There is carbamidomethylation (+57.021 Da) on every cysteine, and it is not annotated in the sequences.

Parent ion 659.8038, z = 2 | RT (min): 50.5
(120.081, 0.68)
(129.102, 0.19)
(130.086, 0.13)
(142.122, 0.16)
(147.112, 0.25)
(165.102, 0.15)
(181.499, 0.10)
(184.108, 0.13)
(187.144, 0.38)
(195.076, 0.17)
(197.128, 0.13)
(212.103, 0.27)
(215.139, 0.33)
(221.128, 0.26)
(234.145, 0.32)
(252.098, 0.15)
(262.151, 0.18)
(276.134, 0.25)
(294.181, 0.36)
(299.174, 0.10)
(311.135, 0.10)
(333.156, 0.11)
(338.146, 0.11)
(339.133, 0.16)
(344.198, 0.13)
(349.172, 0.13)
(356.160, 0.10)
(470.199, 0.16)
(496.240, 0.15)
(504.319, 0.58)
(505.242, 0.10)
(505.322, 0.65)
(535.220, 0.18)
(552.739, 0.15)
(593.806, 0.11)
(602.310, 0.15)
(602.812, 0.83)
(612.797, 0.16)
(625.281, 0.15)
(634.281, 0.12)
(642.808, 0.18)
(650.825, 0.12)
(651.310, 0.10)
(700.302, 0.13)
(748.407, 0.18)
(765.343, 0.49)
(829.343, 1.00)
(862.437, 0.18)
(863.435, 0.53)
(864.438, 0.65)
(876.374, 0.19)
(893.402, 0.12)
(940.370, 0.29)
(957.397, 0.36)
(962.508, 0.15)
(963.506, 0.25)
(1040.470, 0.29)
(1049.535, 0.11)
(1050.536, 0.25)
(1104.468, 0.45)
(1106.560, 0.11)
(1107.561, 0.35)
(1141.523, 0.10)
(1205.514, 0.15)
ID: ITFQGM[Oxidation]EFDSK (0.99)
Modified residues: oxidation on M6
Calculated monoisotopic mass: 1317.5911 Da
Explained intensity: 42%
Backbone bonds with an ion: 9 of 10
Species: Pisum sativum
Observed mass: 1317.593 Da
Order taken from the database: G5-M6
Annotation: 120.081 imm(F); 129.102 y1-H2O; 130.086 y1-NH3; 147.112 y1; 187.144 a2; 197.128 b2-H2O; 215.139 b2; 234.145 y2; 333.156 internal FQG; 344.198 b3-H2O; 349.172 y3; 470.199 y8-H2O++; 496.240 y4; 552.739 y9++; 625.281 y5; 765.343 y7-CH4SO; 829.343 y7; 893.402 y8-CH4SO; 940.370 y8-NH3; 957.397 y8; 1040.470 y9-CH4SO; 1104.468 y9; 1141.523 y10-CH4SO; 1205.514 y10

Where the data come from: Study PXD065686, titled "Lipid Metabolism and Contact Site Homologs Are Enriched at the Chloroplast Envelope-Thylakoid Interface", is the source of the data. Taxonomy: Lathyrus oleraceus. Sample conditions: material: chloroplast membrane fraction; extract: sucrose gradient membrane fraction, in-gel tryptic digest. Proteolysis: trypsin. Mass spectrometer: Orbitrap Eclipse.